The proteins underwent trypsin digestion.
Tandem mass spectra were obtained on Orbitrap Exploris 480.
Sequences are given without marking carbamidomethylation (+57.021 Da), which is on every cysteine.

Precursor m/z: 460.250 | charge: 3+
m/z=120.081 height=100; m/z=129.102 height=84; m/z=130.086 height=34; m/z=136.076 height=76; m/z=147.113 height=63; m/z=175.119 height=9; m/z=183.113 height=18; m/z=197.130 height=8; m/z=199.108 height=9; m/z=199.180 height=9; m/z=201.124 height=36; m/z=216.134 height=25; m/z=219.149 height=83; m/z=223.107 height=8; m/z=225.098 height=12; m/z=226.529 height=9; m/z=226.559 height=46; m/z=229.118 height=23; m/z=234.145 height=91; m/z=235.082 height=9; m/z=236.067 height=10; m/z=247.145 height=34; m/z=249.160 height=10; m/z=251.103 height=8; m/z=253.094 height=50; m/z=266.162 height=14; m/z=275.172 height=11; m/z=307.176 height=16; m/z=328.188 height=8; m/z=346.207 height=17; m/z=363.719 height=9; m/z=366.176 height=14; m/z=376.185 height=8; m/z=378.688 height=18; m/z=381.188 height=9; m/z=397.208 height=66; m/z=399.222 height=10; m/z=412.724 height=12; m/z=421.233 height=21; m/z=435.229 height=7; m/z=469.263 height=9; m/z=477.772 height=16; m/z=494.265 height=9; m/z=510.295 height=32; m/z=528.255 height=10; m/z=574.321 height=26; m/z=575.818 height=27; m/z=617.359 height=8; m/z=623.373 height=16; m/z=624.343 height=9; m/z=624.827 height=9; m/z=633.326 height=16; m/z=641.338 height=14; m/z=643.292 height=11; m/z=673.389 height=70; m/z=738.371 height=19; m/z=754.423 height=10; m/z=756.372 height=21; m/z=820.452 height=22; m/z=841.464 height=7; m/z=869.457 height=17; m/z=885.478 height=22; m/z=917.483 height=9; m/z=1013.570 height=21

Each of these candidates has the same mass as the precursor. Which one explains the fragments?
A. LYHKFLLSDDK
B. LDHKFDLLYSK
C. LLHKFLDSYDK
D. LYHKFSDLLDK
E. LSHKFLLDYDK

Option B. The number of matched b and y ions is 2 for A, 18 for B, 3 for C, 2 for D and 6 for E.

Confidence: 99%
Fragment annotation: immonium F 120.08, y1-H2O 129.10, y1-NH3 130.09, immonium Y 136.08, y1 147.11, y3(2+) 199.11, a2 201.12, y2-H2O 216.13, internal YS-CO 223.11, internal DH-CO 225.10, b2 229.12, y2 234.15, internal YS 251.10, internal DH 253.09, internal HK 266.16, b3 366.18, internal FDL 376.19, b6(2+) 378.69, internal DHK 381.19, y3 397.21, b7(2+) 435.23, b4 494.27, y4 510.30, internal DHKF 528.26, y9(2+) 575.82, y5 623.37, y10-NH3(2+) 624.83, y10(2+) 633.33, b5 641.34, b6-H2O 738.37, b6 756.37, b7 869.46, y7 885.48, y8 1013.57
Likely also present: VFVDLAQK (2+), giving b2 247.15, y2 275.17, y3 346.21, b5 574.32, y6 673.39, y7 820.45